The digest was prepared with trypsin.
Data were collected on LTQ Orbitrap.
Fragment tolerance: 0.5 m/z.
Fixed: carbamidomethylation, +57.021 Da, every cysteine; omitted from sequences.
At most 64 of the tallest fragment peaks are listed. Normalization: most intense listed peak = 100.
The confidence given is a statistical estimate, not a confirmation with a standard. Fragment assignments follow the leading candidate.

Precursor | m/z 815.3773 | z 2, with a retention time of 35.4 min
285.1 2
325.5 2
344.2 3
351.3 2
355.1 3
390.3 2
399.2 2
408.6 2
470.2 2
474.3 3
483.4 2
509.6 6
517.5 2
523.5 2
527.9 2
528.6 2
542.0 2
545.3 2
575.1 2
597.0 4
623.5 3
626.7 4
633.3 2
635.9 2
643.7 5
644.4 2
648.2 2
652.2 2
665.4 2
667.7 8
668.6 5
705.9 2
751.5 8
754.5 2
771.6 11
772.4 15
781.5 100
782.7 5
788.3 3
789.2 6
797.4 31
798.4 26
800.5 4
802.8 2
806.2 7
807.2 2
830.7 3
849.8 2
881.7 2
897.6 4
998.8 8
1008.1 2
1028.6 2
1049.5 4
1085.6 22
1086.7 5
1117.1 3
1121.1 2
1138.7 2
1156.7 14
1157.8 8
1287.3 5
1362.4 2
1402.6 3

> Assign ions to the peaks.
ion	m/z
y4+	509.6
y6+ +GT	667.7
y8+ +DD	897.6
y9+ +T	998.8
y10+ +S	1085.6
y11+ +A	1156.7
b4+	474.3
b5+ +A	545.3
b8-H2O+	830.7
y10+ 13C	1086.7
y11+ 13C	1157.8

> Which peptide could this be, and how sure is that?
* LNDMASTDDGTLQSR[Label:13C(6)], 0.99

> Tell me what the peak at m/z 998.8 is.
m/z 998.8: y9+, the last 9 residues (TDDGTLQSR), charge 1+.

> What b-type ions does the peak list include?
b4 and b5.